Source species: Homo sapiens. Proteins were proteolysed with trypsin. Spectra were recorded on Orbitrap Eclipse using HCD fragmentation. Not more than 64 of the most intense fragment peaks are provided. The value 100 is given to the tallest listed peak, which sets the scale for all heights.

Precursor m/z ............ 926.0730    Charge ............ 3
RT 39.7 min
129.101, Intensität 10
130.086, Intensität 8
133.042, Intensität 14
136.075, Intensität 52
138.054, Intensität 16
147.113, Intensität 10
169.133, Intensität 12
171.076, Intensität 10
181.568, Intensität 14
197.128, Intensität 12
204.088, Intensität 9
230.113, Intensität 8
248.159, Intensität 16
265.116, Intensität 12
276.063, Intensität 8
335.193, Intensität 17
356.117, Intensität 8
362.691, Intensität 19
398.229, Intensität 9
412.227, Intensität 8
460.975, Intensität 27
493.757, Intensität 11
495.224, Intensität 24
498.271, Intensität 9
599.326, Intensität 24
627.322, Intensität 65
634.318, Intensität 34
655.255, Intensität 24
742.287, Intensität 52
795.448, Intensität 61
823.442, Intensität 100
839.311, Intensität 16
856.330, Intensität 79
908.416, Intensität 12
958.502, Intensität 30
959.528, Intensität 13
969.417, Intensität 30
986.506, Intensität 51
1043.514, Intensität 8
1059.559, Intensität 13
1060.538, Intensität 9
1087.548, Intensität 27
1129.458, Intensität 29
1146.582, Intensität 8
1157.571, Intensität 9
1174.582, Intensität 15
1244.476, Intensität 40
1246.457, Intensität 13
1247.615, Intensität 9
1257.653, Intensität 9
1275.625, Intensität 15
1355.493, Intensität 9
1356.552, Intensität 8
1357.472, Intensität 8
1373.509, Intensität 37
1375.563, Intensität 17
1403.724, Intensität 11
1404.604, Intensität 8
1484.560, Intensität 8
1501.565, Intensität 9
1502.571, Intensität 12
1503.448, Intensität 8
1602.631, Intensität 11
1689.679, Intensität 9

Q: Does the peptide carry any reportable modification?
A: Yes, the following: carbamidomethylation on C16, carbamidomethylation on C20 and carbamidomethylation on C21.

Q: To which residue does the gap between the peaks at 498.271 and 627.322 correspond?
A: Between the peaks lies a gap of 129.051, matching glutamate (E), for which the residue mass is 129.043.

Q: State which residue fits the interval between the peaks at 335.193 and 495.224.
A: The match is cysteine (C) with carbamidomethylation: gap 160.031, residue mass 160.031.

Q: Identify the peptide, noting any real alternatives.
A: GIRGNEPVYTSTQEDC[Carbamidomethyl]INSC[Carbamidomethyl]C[Carbamidomethyl]STK
Assignment confidence: very high, 99%

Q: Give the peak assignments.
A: 129.10 y1-H2O, 130.09 y1-NH3, 133.04 C(cam) immonium, 136.08 Y immonium, 147.11 y1, 169.13 internal-PV-CO, 197.13 internal-PV, 230.11 internal-TQ, 248.16 y2, 276.06 internal-DC[Carbamidomethyl], 335.19 y3, 362.69 b7^2, 412.23 b8^2, 493.76 b9^2, 495.22 y4, 498.27 b5, 599.33 a6, 627.32 b6, 655.26 y5, 742.29 y6, 795.45 a8, 823.44 b8, 839.31 y7-NH3, 856.33 y7, 969.42 y8, 986.51 b9, 1059.56 a10, 1087.55 b10, 1129.46 y9, 1157.57 b11-NH3, 1174.58 b11, 1244.48 y10, 1275.63 b12, 1355.49 y11-H2O, 1373.51 y11, 1484.56 y12-NH3, 1501.57 y12, 1502.57 y12+i, 1602.63 y13, 1689.68 y14

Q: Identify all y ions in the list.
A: y1, y2, y3, y4, y5, y6, y7, y8, y9, y10, y11, y12, y13 and y14.

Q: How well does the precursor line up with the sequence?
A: The m/z calculates to 926.0706, so the error is +2.6 ppm.